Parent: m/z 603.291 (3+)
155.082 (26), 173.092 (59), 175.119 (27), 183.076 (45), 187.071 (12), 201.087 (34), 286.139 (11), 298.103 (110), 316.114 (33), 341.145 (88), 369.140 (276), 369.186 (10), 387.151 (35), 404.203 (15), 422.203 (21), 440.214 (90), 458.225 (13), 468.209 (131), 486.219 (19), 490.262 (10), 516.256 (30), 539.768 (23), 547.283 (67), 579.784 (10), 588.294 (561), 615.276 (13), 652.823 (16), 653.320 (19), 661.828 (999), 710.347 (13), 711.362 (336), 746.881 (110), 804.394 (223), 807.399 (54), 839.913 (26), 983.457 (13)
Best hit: EADAVFPRDPYGSLDR (0.99)
Modified residues: none; Chemical formula: C79H118N22O27; Observed mass: 1806.851 Da
Explained peaks:
155.082 26 ?
173.092 59 a2
175.119 27 y1
183.076 45 b2-H2O
187.071 12 AD internal
201.087 34 b2
286.139 11 DAV internal
298.103 110 b3-H2O
316.114 33 b3
341.145 88 ?
369.140 276 b4-H2O
369.186 10 PRD internal
387.151 35 b4
404.203 15 y7++
422.203 21 ?
440.214 90 ?
458.225 13 a5
468.209 131 b5-H2O
486.219 19 b5
490.262 10 y4
516.256 30 FPRD internal
539.768 23 y9++
547.283 67 y5
579.784 10 y10-NH3++
588.294 561 y10++
615.276 13 b6-H2O
652.823 16 y11-H2O++
653.320 19 y11-NH3++
661.828 999 y11++
710.347 13 y6
711.362 336 y12++
746.881 110 y13++
804.394 223 y14++
807.399 54 y7
839.913 26 y15++
983.457 13 b9-H2O

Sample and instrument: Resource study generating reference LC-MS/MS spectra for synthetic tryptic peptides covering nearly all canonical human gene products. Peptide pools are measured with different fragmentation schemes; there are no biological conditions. Recorded for this sample: run type: standard. Fragmentation type: HCD. Sample: chemically synthesised peptides.